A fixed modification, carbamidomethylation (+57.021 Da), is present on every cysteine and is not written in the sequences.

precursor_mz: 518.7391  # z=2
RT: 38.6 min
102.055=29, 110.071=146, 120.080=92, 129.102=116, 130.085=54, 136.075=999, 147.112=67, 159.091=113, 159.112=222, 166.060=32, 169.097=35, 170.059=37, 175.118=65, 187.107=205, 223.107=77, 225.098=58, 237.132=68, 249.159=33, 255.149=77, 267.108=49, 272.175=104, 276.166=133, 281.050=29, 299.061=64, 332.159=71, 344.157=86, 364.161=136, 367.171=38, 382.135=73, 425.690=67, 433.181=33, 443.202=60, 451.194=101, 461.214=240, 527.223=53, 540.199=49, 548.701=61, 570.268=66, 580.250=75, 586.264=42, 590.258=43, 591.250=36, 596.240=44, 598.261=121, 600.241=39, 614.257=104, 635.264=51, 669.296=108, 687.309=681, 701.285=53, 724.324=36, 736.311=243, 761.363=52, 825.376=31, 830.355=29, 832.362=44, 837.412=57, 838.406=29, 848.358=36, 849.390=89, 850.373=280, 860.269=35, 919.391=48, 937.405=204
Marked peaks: 461.214 -> y4 | 590.258 -> y5 | 687.309 -> y6 | 344.157 -> y6++ | 850.373 -> y7 | 425.690 -> y7++ | 937.405 -> y8 | 187.107 -> b2 | 443.202 -> y4-H2O | 669.296 -> y6-H2O | 832.362 -> y7-H2O | 919.391 -> y8-H2O | 169.097 -> b2-H2O | 332.159 -> b3-H2O | 159.112 -> a2 | 225.098 -> int. HS | 267.108 -> int. EH | 364.161 -> int. PEH | 451.194 -> int. PEHS | 527.223 -> int. YPEH | 598.261 -> int. PEHSF | 102.055 -> E immonium | 110.071 -> H immonium | 120.080 -> F immonium | 136.075 -> Y immonium
Best candidate: VSYPEHSFA
Estimated confidence: 99%
Modified residues: none
Theoretical neutral mass: 1035.4662 Da
Intensity explained: 63%
Source protein: Type 2 phosphatidylinositol 4,5-bisphosphate 4-phosphatase (PIP4P2, Q8N4L2)
Position in protein: 249-257
Species: Homo sapiens
Measured neutral mass: 1035.464 Da
Order not fixed by the main ion series: H6-A9

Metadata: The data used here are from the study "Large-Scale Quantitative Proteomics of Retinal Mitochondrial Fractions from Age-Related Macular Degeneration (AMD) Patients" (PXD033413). Biological source: Homo sapiens. Recorded for this sample: material: retinal pigment epithelium, organelle-enriched fraction; clinical group: no AMD (Minnesota Grading System stage 1). Protease: trypsin. What were the spectra measured on? Orbitrap Fusion Lumos.